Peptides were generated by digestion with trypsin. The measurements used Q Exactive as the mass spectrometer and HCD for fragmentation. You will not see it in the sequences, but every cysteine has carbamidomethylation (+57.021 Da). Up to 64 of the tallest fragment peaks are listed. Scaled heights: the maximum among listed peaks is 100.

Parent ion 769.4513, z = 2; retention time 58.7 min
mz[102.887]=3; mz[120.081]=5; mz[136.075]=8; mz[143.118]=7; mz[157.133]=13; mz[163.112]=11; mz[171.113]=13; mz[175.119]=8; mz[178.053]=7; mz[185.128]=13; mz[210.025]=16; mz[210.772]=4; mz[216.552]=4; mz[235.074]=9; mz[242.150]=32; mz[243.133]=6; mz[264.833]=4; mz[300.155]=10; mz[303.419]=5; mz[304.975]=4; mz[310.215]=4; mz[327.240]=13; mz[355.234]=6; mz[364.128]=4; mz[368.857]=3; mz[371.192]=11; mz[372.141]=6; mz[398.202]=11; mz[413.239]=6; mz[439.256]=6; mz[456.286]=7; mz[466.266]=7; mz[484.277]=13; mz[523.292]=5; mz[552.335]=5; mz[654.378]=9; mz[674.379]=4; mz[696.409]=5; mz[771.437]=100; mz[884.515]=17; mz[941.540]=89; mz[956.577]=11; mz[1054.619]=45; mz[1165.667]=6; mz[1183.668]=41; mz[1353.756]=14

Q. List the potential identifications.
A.
* ALGLELGLPSALVER: high

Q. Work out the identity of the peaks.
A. [(143.118, "int(LG-CO)"), (157.133, "a2"), (171.113, "int(LG)"), (175.119, "y1"), (185.128, "b2"), (242.150, "b3"), (243.133, "int(LE)"), (300.155, "int(GLE)"), (327.240, "a4"), (355.234, "b4"), (413.239, "int(LGLE)"), (466.266, "b5-H2O"), (484.277, "b5"), (654.378, "b7"), (674.379, "y6"), (771.437, "y7"), (884.515, "y8"), (941.540, "y9"), (1054.619, "y10"), (1165.667, "y11-H2O"), (1183.668, "y11"), (1353.756, "y13")]

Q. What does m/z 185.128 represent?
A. The signal at m/z 185.128 is annotated b2: the first 2 residues (AL), charge 1+.